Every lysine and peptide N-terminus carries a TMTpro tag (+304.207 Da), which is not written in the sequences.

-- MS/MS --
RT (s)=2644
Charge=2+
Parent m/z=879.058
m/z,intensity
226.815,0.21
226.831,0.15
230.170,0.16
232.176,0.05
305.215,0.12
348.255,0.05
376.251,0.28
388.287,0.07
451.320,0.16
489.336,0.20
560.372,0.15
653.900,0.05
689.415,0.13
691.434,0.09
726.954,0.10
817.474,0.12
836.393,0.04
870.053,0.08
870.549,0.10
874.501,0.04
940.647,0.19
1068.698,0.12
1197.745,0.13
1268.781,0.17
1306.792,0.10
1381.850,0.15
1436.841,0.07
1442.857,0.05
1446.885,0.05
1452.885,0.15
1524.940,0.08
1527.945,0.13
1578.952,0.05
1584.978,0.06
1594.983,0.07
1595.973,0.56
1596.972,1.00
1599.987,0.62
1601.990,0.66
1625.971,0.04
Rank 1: ALAEQGKK
Probability: 99%
Theoretical neutral mass: 1756.1029 Da
Share of listed intensity explained: 36%
Bonds covered: 7 of 7
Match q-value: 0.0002
Organism: Bdellovibrio bacteriovorus
Order not fixed by the main ion series: none
Peaks accounted for: 305.215 -> intact tag, 348.255 -> a_1, 376.251 -> b_1, 451.320 -> y_1, 489.336 -> b_2, 560.372 -> b_3, 653.900 -> b_7(2+), 689.415 -> b_4, 691.434 -> y_7(2+), 817.474 -> b_5, 870.053 -> prec-H2O(2+), 870.549 -> prec-NH3(2+), 874.501 -> b_6, 940.647 -> y_3, 1068.698 -> y_4, 1197.745 -> y_5, 1268.781 -> y_6, 1306.792 -> b_7, 1381.850 -> y_7

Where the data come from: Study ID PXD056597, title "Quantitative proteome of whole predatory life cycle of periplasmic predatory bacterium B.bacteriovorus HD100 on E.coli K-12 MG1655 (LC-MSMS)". Taxonomy: Bdellovibrio bacteriovorus HD100. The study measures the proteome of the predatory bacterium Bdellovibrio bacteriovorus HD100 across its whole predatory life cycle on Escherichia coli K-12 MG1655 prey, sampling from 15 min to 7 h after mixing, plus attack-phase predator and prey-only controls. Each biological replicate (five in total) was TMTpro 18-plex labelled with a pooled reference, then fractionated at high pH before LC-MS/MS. Recorded for this sample: strain: HD100 and K-12 MG1655; material: cell pellet; genotype: wild type; medium: Ca/HEPES buffer. Digestion of the proteins employed trypsin. The measurements were made on Orbitrap Fusion Lumos.